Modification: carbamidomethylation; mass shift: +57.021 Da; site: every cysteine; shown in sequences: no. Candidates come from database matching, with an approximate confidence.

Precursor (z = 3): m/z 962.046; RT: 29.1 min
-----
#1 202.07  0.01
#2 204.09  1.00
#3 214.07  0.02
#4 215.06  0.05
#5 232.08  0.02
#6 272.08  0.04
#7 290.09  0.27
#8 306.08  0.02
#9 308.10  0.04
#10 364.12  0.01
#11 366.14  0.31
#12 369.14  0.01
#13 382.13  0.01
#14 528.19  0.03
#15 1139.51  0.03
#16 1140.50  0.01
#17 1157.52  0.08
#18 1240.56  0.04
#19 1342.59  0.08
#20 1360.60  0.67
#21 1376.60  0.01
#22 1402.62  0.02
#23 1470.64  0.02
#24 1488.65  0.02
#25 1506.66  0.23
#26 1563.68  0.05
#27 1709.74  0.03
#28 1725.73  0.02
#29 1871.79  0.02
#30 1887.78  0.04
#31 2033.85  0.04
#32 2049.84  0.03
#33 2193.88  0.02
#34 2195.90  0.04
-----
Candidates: no peptide assigned
Observed mass: 2883.116 Da

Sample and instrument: The sample derives from Homo sapiens. The study examines how two DNA damaging agents, etoposide and hydroxyurea, change the phosphorylation of the NF-kB subunit RelA and its binding partners over time in U2OS cells. HA-tagged RelA was immunoprecipitated from cells treated for 30, 60 or 120 min or from DMSO controls, in three biological replicates, and phosphopeptides were quantified label-free. Sample details: strain: U2OS expressing HA-RelA; material: HA-RelA immunoprecipitate from cell lysate; genotype: stable HA-RelA expression; extract: TiO2 phosphopeptide enrichment; medium: DMEM with 10% fetal bovine serum. Proteins were cut into peptides with trypsin. Measured on Q Exactive HF (CID).